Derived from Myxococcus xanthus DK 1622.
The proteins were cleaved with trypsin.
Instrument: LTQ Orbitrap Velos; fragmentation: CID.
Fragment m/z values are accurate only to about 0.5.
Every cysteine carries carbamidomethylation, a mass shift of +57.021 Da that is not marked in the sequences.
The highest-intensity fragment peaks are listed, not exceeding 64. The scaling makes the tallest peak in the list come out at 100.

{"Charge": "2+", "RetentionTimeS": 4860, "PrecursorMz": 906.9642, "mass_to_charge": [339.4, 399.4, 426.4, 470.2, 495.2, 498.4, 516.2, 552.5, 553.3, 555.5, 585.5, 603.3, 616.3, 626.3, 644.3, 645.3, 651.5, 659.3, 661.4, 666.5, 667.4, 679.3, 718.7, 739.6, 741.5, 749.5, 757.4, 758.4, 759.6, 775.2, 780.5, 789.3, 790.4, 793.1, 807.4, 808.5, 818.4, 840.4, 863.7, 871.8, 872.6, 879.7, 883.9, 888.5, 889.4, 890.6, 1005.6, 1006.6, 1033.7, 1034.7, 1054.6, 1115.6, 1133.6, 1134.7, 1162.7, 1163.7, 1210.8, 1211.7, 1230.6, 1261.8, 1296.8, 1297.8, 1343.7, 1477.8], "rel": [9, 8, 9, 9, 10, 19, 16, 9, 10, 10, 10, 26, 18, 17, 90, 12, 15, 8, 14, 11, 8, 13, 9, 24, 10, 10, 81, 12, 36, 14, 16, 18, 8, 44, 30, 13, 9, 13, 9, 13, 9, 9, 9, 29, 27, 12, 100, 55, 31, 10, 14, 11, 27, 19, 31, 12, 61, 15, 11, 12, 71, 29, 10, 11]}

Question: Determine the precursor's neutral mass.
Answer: 1811.914 Da, where the mass equals 2 times (m/z − 1.00728).

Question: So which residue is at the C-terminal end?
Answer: Residue: aspartate (D).

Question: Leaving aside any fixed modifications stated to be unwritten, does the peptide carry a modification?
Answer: No modification to report.

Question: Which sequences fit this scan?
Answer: IQDILDNEIRPAVAMD
Confidence: strong

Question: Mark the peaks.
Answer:
- 603.3: y6
- 759.6: y7
- 1115.6: y10
- 1230.6: y11
- 1343.7: y12
- 470.2: b4
- 1054.6: b9
- 1210.8: b10
- 1477.8: b13
- 775.2: b14^2
- 585.5: y6-18
- 741.5: y7-18
- 339.4: b3-18
- 555.5: a5
- 1211.7: b10 iso1

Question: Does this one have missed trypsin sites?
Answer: Missed sites: 0.

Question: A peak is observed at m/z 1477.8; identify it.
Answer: mz=1477.8; ion=b13; description=the first 13 residues (IQDILDNEIRPAV), charge 1+

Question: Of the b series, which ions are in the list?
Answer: b4, b9, b10, b13 and b14.

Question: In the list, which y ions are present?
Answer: y6, y7, y10, y11 and y12.